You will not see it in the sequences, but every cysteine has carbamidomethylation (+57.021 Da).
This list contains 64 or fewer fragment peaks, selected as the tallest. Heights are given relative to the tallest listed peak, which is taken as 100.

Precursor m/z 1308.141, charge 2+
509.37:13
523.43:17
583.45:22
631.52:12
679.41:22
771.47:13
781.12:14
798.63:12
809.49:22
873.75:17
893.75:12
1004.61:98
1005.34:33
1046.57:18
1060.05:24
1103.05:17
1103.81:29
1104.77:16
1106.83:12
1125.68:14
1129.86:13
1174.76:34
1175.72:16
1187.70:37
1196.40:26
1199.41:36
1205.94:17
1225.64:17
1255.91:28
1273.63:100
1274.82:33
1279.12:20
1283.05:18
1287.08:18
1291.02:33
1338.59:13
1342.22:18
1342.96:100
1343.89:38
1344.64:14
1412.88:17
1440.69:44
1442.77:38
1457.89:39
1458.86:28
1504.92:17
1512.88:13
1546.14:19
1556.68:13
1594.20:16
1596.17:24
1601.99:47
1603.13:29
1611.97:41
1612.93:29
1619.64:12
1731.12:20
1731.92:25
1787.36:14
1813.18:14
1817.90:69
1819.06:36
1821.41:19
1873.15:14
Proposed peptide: VGVDVISQSEGSDPAAVMYDAINAAK[Label:13C(6)15N(2)] (fairly high, 90%)
PTMs: a heavy SILAC label on K26; Monoisotopic mass: 2614.2676 Da; Share of listed intensity explained: 52%; Bond coverage: 10 of 25; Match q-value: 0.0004; Species: Staphylococcus aureus
Peak identities:
* 873.75 = y8
* 1004.61 = y9
* 1103.81 = y10
* 1174.76 = y11
* 1342.96 = y13
* 1457.89 = y14
* 1601.99 = y16
* 1731.12 = y17
* 1817.90 = y18
* 583.45 = b6
* 798.63 = b8
* 1273.63 = b13
* 1512.88 = b16
* 1611.97 = b17
* 1104.77 = y10 isotope
* 1175.72 = y11 isotope
* 1274.82 = b13 isotope
* 1343.89 = y13 isotope
* 1458.86 = y14 isotope
* 1603.13 = y16 isotope
* 1612.93 = b17 isotope
* 1731.92 = y17 isotope
* 1819.06 = y18 isotope

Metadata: Sample species: Staphylococcus aureus subsp. aureus str. Newman. Experimental condition: strain: Newman; material: cells; medium: chemically defined medium without methionine; treatment: methionine addition after methionine deprivation; dose: 10 mM methionine. Digestion of the proteins employed trypsin. Fragment m/z values are accurate only to about 0.5.